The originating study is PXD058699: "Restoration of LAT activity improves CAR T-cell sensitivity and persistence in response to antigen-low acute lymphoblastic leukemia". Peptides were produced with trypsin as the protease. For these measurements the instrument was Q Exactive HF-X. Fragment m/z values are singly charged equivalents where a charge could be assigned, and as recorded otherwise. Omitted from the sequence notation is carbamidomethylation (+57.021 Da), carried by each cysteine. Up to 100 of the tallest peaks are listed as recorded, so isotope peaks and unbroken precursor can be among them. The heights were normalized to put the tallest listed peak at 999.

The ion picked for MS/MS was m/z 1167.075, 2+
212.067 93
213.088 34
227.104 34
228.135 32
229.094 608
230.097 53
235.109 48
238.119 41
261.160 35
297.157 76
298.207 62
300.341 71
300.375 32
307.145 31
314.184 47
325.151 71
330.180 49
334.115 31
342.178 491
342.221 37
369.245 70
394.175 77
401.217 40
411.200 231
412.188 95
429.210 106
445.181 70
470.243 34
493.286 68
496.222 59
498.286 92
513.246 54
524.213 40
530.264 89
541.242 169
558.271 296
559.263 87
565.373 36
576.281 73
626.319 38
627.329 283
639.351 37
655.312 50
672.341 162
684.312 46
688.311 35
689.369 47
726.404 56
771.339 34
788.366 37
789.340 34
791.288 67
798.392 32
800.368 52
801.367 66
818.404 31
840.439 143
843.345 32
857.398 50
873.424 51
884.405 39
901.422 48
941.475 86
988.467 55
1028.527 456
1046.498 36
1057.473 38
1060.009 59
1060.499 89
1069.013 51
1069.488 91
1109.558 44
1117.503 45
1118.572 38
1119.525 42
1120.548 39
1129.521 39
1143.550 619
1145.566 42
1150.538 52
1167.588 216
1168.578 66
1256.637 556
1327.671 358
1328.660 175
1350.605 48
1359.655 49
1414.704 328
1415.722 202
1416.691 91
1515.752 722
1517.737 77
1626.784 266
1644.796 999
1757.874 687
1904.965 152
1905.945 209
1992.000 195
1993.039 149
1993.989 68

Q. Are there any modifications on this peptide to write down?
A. Yes, the peptide bears a SILAC label on K21.

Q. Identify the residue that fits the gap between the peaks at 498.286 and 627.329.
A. Peak-to-peak difference 129.043; matches glutamate (E), residue mass 129.043.

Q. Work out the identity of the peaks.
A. 298.21 y2; 369.25 y3; 498.29 y4; 627.33 y5; 726.40 y6; 840.44 y7; 1028.53 y9; 1143.55 y10; 1256.64 y11; 1327.67 y12; 1414.70 y13; 1515.75 y14; 1644.80 y15; 1757.87 y16; 1904.97 y17; 1992.00 y18; 229.09 b2; 342.18 b3; 429.21 b4; 576.28 b5; 689.37 b6; 818.40 b7; 1626.78 y15-H2O; 212.07 b2-NH3; 325.15 b3-NH3; 411.20 b4-H2O; 412.19 b4-NH3; 558.27 b5-H2O; 672.34 b6-NH3; 801.37 b7-NH3; 988.47 b9-H2O; 1060.50 b10-NH3; 314.18 a3; 401.22 a4; 228.14 int(NL); 235.11 int(SF); 261.16 int(FI); 230.10 b2 M+1

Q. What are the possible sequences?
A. NNLSFIETSALDSTNVEEAFK(+4)
Est. probability: 0.99